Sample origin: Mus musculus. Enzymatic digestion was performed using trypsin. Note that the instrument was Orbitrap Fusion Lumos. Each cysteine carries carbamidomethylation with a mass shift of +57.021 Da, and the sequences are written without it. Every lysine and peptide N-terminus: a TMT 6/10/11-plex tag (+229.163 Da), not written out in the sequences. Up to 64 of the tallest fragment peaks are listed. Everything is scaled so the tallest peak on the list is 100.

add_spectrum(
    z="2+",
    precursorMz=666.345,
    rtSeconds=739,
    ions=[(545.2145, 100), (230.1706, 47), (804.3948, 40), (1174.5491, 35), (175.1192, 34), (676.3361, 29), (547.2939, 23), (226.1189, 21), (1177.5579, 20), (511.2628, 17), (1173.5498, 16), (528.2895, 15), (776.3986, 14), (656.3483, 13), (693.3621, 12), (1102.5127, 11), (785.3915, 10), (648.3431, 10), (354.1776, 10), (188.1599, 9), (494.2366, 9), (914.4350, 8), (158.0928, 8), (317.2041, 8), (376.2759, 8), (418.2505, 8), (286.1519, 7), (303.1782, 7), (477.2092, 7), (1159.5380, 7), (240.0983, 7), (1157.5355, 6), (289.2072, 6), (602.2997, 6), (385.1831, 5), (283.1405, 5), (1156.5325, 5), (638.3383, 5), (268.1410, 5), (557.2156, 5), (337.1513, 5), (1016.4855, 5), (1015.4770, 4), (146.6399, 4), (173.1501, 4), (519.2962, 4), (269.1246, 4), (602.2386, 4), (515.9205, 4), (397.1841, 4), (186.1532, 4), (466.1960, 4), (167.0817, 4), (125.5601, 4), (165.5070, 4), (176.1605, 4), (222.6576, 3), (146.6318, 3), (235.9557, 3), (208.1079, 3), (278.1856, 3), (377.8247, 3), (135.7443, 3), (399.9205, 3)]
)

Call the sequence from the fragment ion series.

Precursor (2+) at m/z 666.345: neutral mass 1330.675 Da.

Stepping through the y ions from the C-terminus, beginning from water plus a proton (19.018):
y1 175.1192: +156.1014 = R
y2 303.1782: +128.0590 = Q
y4 528.2895: +225.1113 = a gap (could be P + Q, in either order)
y5 656.3483: +128.0588 = Q
y6 785.3915: +129.0432 = E
y7 914.4350: +129.0435 = E
y8 1015.4770: +101.0420 = T
Subtracting the last y ion from MH+: 316.21 = S with the terminal +229.16

The b-ion series, read from the N-terminus, with a start of 1.007 (one proton):
b1 317.2041: +316.1968 = S with the terminal +229.16
b2 418.2505: +101.0464 = T
b3 547.2939: +129.0434 = E
b4 676.3361: +129.0422 = E
b5 804.3948: +128.0587 = Q

Reading, N- to C-terminus: STEEQ[225.1113 Da]QR (unresolved stretches are given as masses).

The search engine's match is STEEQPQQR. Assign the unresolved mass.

- PQ: calculated 225.111, observed 225.1113
Whole peptide: calculated 1330.668 Da, measured 1330.675.

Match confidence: 99%
Identified fragments: 230.1706: tag ion; 804.3948: b5; 175.1192: y1; 676.3361: b4; 547.2939: b3; 511.2628: y4-NH3; 528.2895: y4; 776.3986: a5; 656.3483: y5; 785.3915: y6; 648.3431: a4; 354.1776: internal QPQ; 914.4350: y7; 158.0928: y1-NH3; 317.2041: b1; 418.2505: b2; 286.1519: y2-NH3; 303.1782: y2; 289.2072: a1; 1016.4855: y8 isotope; 1015.4770: y8; 519.2962: a3